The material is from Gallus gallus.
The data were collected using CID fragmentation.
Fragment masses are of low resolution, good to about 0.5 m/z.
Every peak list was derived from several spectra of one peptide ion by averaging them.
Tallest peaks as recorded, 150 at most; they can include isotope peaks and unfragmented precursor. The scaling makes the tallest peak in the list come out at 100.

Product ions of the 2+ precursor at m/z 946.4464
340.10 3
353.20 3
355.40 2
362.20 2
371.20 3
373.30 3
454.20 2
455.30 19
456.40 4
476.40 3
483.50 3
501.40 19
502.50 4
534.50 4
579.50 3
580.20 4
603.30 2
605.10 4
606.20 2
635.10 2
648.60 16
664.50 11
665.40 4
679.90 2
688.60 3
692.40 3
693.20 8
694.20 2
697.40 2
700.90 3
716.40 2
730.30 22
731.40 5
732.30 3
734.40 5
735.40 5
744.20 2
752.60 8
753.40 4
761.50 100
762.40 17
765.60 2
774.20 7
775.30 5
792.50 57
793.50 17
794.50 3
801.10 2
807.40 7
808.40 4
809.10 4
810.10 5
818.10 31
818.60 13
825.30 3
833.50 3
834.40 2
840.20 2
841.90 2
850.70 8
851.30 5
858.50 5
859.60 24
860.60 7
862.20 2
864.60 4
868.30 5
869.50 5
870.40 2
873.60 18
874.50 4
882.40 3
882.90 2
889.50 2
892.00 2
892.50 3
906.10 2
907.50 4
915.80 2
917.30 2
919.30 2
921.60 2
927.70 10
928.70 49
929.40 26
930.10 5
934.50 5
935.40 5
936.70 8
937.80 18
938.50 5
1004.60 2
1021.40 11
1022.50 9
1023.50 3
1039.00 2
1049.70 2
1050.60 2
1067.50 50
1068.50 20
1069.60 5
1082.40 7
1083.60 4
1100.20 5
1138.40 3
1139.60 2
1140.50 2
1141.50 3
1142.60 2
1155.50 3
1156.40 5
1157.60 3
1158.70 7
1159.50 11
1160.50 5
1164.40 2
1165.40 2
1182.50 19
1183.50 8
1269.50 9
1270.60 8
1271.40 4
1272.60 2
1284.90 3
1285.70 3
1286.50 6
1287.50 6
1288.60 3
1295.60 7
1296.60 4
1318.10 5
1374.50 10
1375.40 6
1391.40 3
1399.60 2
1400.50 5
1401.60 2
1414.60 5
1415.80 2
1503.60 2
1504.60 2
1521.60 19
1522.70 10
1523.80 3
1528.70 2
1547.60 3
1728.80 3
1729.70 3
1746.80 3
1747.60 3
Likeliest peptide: QEIPEIDC[Carbamidomethyl]DQYPTRK
How sure: confident
Mods: carbamidomethylation on C8
Calculated mass: 1890.8782 Da
Share of listed intensity explained: 46%
Bonds covered: 9 of 14
From protein: Ovoinhibitor (SPINK5, P10184)
Protein positions: 263-277
Taxon: Gallus gallus
Residues whose order the peaks leave open: Q1-E2, P4-E5, P12-K15
Explained peaks: 353.20 b3-H2O, 371.20 b3, 501.40 y4, 502.50 y4 iso1, 580.20 b5-NH3, 648.60 y10^2+, 664.50 y5, 665.40 y5 iso1, 692.40 b6-H2O, 761.50 y12^2+, 792.50 y6, 793.50 y6 iso1, 807.40 b7-H2O, 818.10 y13^2+, 825.30 b7, 873.60 b14^2+ or y14-H2O^2+, 889.50 y7-H2O, 907.50 y7, 937.80 precursor-H2O^2+, 1067.50 y8, 1068.50 y8 iso1, 1082.40 b9-H2O, 1182.50 y9, 1183.50 y9 iso1, 1295.60 y10, 1296.60 y10 iso1, 1374.50 b11-NH3, 1375.40 b11-NH3 iso1, 1521.60 y12, 1522.70 y12 iso1, 1728.80 b14-NH3, 1729.70 b14-NH3 iso1, 1746.80 y14-NH3